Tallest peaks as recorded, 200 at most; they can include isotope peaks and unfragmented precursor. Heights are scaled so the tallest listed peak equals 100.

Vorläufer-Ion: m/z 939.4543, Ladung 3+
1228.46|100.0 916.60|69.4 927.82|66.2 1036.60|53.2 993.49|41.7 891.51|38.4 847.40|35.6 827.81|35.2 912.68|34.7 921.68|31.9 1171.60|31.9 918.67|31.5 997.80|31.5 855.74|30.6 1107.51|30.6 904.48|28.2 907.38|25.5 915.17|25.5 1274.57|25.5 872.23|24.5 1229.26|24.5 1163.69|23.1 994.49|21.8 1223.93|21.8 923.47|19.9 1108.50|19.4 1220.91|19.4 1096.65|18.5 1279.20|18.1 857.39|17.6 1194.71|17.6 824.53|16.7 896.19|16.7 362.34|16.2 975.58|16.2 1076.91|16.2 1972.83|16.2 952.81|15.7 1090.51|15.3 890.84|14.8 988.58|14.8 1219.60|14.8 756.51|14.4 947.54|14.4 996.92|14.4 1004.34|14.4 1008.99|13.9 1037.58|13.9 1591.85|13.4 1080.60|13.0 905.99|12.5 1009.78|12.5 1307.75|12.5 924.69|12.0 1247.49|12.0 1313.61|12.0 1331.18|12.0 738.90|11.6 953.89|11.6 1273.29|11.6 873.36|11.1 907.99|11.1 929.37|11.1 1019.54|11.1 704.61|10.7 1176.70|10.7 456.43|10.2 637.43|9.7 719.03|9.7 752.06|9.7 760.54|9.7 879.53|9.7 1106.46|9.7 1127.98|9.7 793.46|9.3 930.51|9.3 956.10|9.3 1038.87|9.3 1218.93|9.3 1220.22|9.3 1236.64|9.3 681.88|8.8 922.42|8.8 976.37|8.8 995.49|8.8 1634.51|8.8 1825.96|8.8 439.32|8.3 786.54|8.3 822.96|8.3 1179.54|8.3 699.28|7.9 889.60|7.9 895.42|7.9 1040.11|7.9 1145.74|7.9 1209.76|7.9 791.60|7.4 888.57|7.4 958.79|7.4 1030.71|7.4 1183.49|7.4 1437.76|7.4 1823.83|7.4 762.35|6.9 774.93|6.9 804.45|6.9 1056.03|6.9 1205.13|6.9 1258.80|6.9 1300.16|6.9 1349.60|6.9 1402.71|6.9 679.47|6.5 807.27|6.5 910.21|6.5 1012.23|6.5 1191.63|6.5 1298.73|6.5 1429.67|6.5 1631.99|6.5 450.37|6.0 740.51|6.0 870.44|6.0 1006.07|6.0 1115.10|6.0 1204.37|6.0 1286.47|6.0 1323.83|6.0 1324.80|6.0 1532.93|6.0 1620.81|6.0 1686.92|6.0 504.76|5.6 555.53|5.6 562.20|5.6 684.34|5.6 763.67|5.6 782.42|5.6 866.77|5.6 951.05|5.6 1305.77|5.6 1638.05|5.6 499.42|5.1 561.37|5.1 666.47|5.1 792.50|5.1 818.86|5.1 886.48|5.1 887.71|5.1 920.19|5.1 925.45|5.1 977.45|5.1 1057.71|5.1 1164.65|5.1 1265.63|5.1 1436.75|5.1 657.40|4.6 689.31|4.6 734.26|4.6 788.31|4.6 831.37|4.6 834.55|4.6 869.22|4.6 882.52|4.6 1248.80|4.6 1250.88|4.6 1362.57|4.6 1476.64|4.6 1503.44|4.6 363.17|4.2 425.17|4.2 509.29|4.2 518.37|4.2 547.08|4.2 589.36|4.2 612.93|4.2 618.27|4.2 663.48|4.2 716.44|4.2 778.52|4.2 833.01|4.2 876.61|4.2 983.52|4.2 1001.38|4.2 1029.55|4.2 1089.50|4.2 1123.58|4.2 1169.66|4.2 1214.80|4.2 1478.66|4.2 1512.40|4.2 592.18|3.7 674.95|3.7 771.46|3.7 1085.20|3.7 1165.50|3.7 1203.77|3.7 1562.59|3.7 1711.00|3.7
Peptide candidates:
- APTTPENLVLATNDDTGLSDSDNITNK (99%)
Modified residues: none; Calculated mass: 2815.3359 Da; Precursor error: +1.8 ppm; Backbone bonds with an ion: 14 of 26; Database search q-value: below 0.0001; Observed mass: 2815.341 Da; Order not shown by the fragments: A1-P2, P5-L8, T12-D14, D15-T16, D20-D22, T25-K27
Annotated peaks: y3 = 362.34 | y3 isotope = 363.17 | y5 = 589.36 | b8 = 824.53 | b16²⁺ = 827.81 | y16²⁺ or b17²⁺ = 855.74 | y17²⁺ = 890.84 | b18²⁺ = 912.68 | b9 = 923.47 | y18²⁺ = 947.54 | b19²⁺ = 956.10 | y9 = 993.49 | y9 isotope = 994.49 | y19²⁺ = 996.92 | b10-NH3 = 1019.54 | b10 = 1036.60 | b10 isotope = 1037.58 | y10 = 1106.46 | b11 = 1107.51 | b11 isotope = 1108.50 | y11 = 1163.69 | y11 isotope = 1164.65 | b23²⁺ = 1171.60 | b12-NH3 = 1191.63 | y23²⁺ = 1223.93 | b24²⁺ = 1228.46 | y25²⁺ = 1324.80 | b14 = 1437.76

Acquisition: Species listed for the study: Bathymodiolus thermophilus and Bathymodiolus azoricus. Sample conditions: material: gill tissue. Peptides were generated by digestion with trypsin. Fragment tolerance: 0.5 m/z.